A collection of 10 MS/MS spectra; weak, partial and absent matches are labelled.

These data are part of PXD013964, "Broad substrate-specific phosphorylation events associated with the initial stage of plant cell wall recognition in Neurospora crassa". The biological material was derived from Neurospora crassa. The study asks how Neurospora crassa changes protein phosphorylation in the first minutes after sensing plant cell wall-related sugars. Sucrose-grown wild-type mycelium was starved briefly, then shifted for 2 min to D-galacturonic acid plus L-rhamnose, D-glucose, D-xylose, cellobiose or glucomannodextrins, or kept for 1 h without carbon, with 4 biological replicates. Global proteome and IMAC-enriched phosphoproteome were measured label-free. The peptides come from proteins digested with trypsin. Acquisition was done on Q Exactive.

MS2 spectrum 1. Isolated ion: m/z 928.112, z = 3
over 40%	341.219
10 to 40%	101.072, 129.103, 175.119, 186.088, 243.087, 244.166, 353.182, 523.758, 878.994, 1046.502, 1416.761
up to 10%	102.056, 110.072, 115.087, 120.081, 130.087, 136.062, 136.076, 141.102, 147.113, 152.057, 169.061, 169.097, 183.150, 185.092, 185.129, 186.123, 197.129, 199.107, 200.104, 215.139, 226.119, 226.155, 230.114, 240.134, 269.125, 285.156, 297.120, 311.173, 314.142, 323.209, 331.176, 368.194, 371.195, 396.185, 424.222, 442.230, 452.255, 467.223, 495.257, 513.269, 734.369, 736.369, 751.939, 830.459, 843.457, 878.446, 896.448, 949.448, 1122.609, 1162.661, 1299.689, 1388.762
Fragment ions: 175.12 [y1], 949.45 [y9], 1046.50 [y10], 523.76 [y10(2+)], 186.09 [b2], 285.16 [b3], 424.22 [b8(2+)], 169.06 [b2-NH3], 101.07 [immonium Q], 110.07 [immonium H], 120.08 [immonium F]
Peptide call: ANVPQLSHPQQSGPLT(+79.97)PPQSNGSFGR picked at isotope +1
ID confidence: about even
Could also be: ANVPQLSHPQQS(+79.97)GPLTPPQSNGSFGR picked at isotope +1 - less likely; ANVPQLS(+79.97)HPQQSGPLTPPQSNGSFGR picked at isotope +1 - less likely

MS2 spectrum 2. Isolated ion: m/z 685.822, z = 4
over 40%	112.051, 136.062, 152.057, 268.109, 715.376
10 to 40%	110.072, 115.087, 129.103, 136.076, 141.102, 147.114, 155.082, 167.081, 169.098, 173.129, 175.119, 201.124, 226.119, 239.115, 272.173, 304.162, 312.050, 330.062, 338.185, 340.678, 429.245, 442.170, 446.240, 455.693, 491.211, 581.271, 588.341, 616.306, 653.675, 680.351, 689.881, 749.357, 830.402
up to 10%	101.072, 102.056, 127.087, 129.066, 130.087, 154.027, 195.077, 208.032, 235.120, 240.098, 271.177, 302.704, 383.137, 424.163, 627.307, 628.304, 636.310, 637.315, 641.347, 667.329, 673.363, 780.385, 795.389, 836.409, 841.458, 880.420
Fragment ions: 175.12 [y1], 304.16 [y2], 446.24 [y4], 680.35 [y6], 340.68 [y6(2+)], 780.39 [y16(2+)], 455.69 [b8(2+)], 491.21 [b9(2+)], 667.33 [b15-H3PO4(2+)], 102.06 [immonium E], 110.07 [immonium H]
Peptide call: RSS(+79.97)LASNNAAAGPGPAANGSLDPHAAER picked at isotope +1
ID confidence: less likely
Could also be: RS(+79.97)SLASNNAAAGPGPAANGSLDPHAAER picked at isotope +1 - less likely; RSSLAS(+79.97)NNAAAGPGPAANGSLDPHAAER picked at isotope +1 - less likely
Taxon: Neurospora crassa

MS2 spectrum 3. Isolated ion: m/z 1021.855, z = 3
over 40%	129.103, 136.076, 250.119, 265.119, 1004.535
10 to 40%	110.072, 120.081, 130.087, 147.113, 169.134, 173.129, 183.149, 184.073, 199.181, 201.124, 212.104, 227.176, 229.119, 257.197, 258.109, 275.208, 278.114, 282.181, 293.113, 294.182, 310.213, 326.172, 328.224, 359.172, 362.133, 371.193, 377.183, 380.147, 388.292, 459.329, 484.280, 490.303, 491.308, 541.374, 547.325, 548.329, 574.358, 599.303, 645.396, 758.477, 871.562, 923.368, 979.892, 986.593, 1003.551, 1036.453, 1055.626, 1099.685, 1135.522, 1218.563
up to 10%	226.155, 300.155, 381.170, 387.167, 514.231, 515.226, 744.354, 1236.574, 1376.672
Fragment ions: 147.11 [y1], 275.21 [y2], 388.29 [y3], 459.33 [y4], 574.36 [y5], 645.40 [y6], 758.48 [y7], 871.56 [y8], 986.59 [y9], 293.11 [b2], 380.15 [b3], 923.37 [b7], 1036.45 [b8], 1135.52 [b9], 1236.57 [b10], 129.10 [y1-H2O], 130.09 [y1-NH3], 257.20 [y2-H2O], 362.13 [b3-H2O], 1218.56 [b10-H2O], 265.12 [a2], 173.13 [int VT-CO], 199.18 [int LI-CO], 201.12 [int VT], 227.18 [int LI], 229.12 [int LD], 258.11 [int ADA], 300.16 [int IAD], 371.19 [int IADA], 381.17 [int GWH], 110.07 [immonium H], 136.08 [immonium Y]
Peptide call: YESYGWHIVTVLDGDNNLDLIADAIKK picked at isotope +1
ID confidence: highly likely
Could also be: YESYGWHIVTVLDGDNN(+0.98)LDLIADAIKK - less likely
Taxon: Neurospora crassa

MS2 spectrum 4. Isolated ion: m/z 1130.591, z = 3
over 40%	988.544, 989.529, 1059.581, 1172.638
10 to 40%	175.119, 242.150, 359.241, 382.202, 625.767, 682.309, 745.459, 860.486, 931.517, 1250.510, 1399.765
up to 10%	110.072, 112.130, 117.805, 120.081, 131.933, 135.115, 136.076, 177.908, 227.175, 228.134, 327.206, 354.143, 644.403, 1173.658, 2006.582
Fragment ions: 175.12 [y1], 359.24 [y3], 644.40 [y6], 745.46 [y7], 860.49 [y8], 931.52 [y9], 988.54 [y10], 1059.58 [y11], 354.14 [b3], 1250.51 [b11], 625.77 [b11(2+)], 682.31 [b12(2+)], 227.18 [int II], 228.13 [int NL], 242.15 [int QI], 110.07 [immonium H]
Peptide call: ESHPDLVDDNQIISDVLVNLLAGADTTAIALR picked at isotope +1
ID confidence: more likely than not
Could also be: ESHPDLVDDNQIISDVLVN(+0.98)LLAGADTTAIALR - less likely
Taxon: Neurospora crassa

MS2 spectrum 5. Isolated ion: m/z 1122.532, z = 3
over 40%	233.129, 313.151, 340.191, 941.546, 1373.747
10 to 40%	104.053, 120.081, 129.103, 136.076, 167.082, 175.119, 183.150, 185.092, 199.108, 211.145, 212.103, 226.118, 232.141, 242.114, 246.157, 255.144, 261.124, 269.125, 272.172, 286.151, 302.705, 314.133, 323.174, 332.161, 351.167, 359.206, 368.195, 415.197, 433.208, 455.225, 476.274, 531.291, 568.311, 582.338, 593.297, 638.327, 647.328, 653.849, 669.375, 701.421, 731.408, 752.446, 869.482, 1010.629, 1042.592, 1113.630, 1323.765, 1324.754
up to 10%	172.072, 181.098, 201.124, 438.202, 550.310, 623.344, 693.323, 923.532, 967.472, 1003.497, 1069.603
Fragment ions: 175.12 [y1], 272.17 [y2], 359.21 [y3], 531.29 [y5], 731.41 [y7], 941.55 [y9], 1042.59 [y10], 1113.63 [y11], 1373.75 [y13], 201.12 [b2], 568.31 [b6], 255.14 [y2-NH3], 923.53 [y9-H2O], 212.10 [int PGG], 242.11 [int SPG], 269.13 [int PNG], 314.13 [int PTD], 332.16 [int PYA], 368.20 [int PNGV], 433.21 [int PYAT], 455.23 [int PNGVS], 104.05 [immonium M], 136.08 [immonium Y]
Peptide call: LSPNGVSPGGVS(+79.97)PTDVMGN(+0.98)GSPYATPISLTASPR picked at isotope +1
ID confidence: more likely than not

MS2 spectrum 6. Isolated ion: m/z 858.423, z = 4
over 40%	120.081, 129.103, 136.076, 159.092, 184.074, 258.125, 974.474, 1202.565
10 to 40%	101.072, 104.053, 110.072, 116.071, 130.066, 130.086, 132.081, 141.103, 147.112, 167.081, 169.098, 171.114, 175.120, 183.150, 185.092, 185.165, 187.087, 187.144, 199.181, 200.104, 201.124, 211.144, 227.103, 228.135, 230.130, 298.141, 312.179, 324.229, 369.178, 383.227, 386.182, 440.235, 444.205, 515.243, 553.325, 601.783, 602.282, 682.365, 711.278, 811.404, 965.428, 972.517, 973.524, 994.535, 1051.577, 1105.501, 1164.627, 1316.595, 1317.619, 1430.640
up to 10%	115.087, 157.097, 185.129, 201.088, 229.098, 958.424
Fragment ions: 175.12 [y1], 312.18 [y2], 440.24 [y3], 553.33 [y4], 682.37 [y5], 811.40 [y6], 974.47 [y7], 1105.50 [y8], 369.18 [y8(3+)], 1202.57 [y9], 601.78 [y9(2+)], 1316.60 [y10], 1430.64 [y11], 965.43 [y16(2+)], 258.13 [b2], 444.21 [b3], 515.24 [b4], 230.13 [a2], 141.10 [int PA-CO], 157.10 [int SP-CO], 167.08 [int SP-H2O], 169.10 [int PA], 183.15 [int PI-CO], 185.09 [int SP], 200.10 [int AQ], 201.09 [int AE], 201.12 [int LS], 211.14 [int PI], 298.14 [int PAE], 324.23 [int PII], 386.18 [int WAQ], 101.07 [immonium Q], 104.05 [immonium M], 110.07 [immonium H], 120.08 [immonium F], 136.08 [immonium Y], 159.09 [immonium W], 602.28 [y9(2+) 13C]
Peptide call: AWWAQGFKPIILSPAEAMNNPMYEELQHR picked at isotope +3
ID confidence: highly likely
Could also be: AWWAQ(+0.98)GFKPIILSPAEAMNNPMYEELQHR picked at isotope +2 - less likely
Taxon: Neurospora crassa

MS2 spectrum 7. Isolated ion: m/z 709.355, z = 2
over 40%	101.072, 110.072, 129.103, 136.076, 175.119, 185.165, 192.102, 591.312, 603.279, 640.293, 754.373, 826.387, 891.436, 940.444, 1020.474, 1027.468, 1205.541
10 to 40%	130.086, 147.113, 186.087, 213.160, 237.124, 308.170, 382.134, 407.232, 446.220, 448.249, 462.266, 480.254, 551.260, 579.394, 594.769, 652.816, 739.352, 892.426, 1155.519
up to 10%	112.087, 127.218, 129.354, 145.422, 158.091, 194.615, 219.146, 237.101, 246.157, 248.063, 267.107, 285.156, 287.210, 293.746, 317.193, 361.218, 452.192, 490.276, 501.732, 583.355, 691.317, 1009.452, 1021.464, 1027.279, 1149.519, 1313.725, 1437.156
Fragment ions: 175.12 [y1], 448.25 [y4], 591.31 [y5], 754.37 [y6], 891.44 [y7], 446.22 [y7(2+)], 1020.47 [y8], 603.28 [y10(2+)], 652.82 [y11(2+)], 213.16 [b2], 158.09 [y1-NH3], 501.73 [y8-H2O(2+)], 594.77 [y10-NH3(2+)], 185.17 [a2], 186.09 [int GQ], 267.11 [int EH], 285.16 [int VGQ], 452.19 [int GQEH], 101.07 [immonium Q], 110.07 [immonium H], 112.09 [immonium R-NH3], 136.08 [immonium Y]
Peptide call: IVGQEHYE(+14.02)TATR
ID confidence: more likely than not

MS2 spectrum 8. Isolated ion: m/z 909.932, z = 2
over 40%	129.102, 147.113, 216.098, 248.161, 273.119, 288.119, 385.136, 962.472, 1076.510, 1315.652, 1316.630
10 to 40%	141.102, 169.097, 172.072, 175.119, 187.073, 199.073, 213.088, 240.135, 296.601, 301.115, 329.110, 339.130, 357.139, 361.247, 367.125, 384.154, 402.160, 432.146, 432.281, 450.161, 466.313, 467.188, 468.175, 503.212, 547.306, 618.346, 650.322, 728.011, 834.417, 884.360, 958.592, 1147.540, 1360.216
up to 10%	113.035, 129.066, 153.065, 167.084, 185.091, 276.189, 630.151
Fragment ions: 147.11 [y1], 248.16 [y2], 361.25 [y3], 432.28 [y4], 547.31 [y5], 618.35 [y6], 834.42 [y8], 962.47 [y10], 1076.51 [y11], 1147.54 [y12], 1315.65 [y14], 216.10 [b2], 273.12 [b3], 402.16 [b4], 503.21 [b5], 129.10 [y1-H2O], 199.07 [b2-NH3], 384.15 [b4-H2O], 385.14 [b4-NH3], 129.07 [int GA], 141.10 [int PA-CO], 169.10 [int PA], 172.07 [int NG], 187.07 [int GE], 240.14 [int PAA], 288.12 [int GET], 301.12 [int NGE]
Peptide call: TNGETPAANGASEADALTK picked at isotope +1
ID confidence: almost certain
Taxon: Neurospora crassa

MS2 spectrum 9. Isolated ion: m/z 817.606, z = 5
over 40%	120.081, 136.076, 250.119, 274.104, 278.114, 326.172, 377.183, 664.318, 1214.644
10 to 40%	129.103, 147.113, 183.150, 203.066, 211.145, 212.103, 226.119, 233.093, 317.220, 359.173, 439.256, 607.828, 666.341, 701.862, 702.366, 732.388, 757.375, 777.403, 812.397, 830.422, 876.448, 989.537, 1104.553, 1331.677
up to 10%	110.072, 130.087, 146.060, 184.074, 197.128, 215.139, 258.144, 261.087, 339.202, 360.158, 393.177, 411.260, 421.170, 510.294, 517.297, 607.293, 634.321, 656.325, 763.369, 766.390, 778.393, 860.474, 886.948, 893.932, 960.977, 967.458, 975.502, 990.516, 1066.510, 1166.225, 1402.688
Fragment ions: 147.11 [y1], 317.22 [y3], 517.30 [y5], 732.39 [y7], 860.47 [y8], 975.50 [y9], 1104.55 [y10], 1331.68 [y13], 666.34 [y13(2+)], 701.86 [y14(2+)], 830.42 [y16(2+)], 886.95 [y17(2+)], 766.39 [y21(3+)], 278.11 [b2], 377.18 [b3], 129.10 [y1-H2O], 130.09 [y1-NH3], 757.38 [y15-NH3(2+)], 261.09 [b2-NH3], 359.17 [b3-H2O], 360.16 [b3-NH3], 777.40 [b14-H2O(2+)], 250.12 [a2], 183.15 [int PL-CO], 197.13 [int VP], 211.15 [int PL], 258.14 [int EK], 326.17 [int PLD], 421.17 [int SFGE], 439.26 [int PLDL], 510.29 [int PLDLA], 110.07 [immonium H], 120.08 [immonium F], 136.08 [immonium Y], 702.37 [y14(2+) 13C]
Peptide call: NYVPLDLASFGEKHDVVDYFLEQAGGLEDKNTAEGLK picked at isotope +2
ID confidence: highly likely
Taxon: Neurospora crassa

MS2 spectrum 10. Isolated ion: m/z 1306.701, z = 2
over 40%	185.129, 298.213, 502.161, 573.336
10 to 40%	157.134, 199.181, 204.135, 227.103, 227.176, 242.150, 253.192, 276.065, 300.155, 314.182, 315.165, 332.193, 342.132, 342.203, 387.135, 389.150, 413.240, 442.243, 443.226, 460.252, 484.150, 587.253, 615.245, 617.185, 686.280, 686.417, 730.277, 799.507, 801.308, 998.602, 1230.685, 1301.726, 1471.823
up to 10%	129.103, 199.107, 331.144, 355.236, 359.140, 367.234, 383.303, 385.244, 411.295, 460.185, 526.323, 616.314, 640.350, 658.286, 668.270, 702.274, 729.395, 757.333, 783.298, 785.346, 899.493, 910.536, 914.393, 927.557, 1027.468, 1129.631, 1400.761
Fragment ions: 204.14 [y2], 332.19 [y3], 460.25 [y4], 573.34 [y5], 686.42 [y6], 799.51 [y7], 927.56 [y8], 998.60 [y9], 1129.63 [y10], 1230.69 [y11], 1301.73 [y12], 1471.82 [y14], 185.13 [b2], 298.21 [b3], 411.30 [b4], 526.32 [b5], 1027.47 [b9], 129.10 [y1-H2O], 314.18 [y3-H2O], 315.17 [y3-NH3], 442.24 [y4-H2O], 443.23 [y4-NH3], 910.54 [y8-NH3], 157.13 [a2], 383.30 [a4], 199.11 [int PE-CO], 199.18 [int LI-CO], 227.10 [int PE], 227.18 [int LI], 242.15 [int QL], 276.07 [int C(+57.02)D], 300.16 [int DIA], 331.14 [int MAQ], 342.13 [int DPE], 342.20 [int IID], 355.24 [int QLL], 387.14 [int PEC(+57.02)], 389.15 [int C(+57.02)DI], 460.19 [int C(+57.02)DIA], 502.16 [int DPEC(+57.02)], 615.25 [int PEC(+57.02)DI], 686.28 [int PEC(+57.02)DIA]
Peptide call: ALIIDPEC(+57.02)DIAVATMAQLLLQQGK picked at isotope +1
ID confidence: almost certain
Taxon: Neurospora crassa